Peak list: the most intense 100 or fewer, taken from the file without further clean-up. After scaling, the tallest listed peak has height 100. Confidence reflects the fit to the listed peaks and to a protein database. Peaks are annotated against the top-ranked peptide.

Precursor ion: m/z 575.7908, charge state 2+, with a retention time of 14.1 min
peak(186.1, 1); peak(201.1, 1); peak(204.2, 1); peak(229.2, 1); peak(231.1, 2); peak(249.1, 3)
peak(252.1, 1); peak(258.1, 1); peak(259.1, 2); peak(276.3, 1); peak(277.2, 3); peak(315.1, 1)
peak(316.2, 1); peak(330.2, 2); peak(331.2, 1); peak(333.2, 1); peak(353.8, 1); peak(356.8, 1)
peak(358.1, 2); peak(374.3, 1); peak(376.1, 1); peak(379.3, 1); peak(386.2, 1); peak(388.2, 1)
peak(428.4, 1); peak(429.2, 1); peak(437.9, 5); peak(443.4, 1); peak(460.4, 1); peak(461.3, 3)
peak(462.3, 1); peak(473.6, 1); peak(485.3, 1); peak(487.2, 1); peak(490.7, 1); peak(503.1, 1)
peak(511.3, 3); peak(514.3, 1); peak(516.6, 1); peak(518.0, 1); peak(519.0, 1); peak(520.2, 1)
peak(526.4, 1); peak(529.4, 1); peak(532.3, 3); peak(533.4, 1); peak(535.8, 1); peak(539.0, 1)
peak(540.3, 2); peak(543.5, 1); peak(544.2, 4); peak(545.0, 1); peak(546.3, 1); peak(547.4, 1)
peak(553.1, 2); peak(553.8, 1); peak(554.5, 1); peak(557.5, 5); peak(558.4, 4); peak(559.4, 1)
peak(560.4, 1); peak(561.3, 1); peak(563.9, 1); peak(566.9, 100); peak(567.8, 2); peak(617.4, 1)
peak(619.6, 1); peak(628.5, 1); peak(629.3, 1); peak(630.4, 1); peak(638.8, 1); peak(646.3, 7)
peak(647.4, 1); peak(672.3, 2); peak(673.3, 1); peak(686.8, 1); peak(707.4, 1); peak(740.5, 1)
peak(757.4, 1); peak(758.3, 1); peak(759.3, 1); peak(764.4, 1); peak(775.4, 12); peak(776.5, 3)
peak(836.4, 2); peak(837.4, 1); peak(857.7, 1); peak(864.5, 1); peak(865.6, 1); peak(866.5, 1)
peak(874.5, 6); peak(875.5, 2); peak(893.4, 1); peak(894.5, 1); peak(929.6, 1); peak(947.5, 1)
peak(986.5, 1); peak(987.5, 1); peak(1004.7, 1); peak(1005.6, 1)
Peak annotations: y3 +K[+57.0215]EK 461.3, y4 +A 532.3, y5 +N 646.3, y6 +E 775.4, y7 +V 874.5, y7++ 437.9, y8++ +F 511.3, b2 +EF 277.2, b3-H2O 358.1, a2 249.1, p-H2O++ 566.9, y3 M+1 462.3, y4 M+1 533.4, y5 M+1 647.4, y6 M+1 776.5
Ranked matches:
1. EFVENAK[+57.0215]EK: 0.70

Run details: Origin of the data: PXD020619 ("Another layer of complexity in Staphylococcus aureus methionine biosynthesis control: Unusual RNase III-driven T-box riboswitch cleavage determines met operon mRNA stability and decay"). The sample material stems from Staphylococcus aureus subsp. aureus str. Newman. Experimental condition: strain: Newman; material: cells; medium: chemically defined medium without methionine; treatment: methionine addition after methionine deprivation; dose: 10 mM methionine; time: 240 min after methionine addition; method: Orbitrap Elite, label-free. The digestion used trypsin. Fragmentation used: CID. Expect fragment mass errors of up to 0.5 m/z.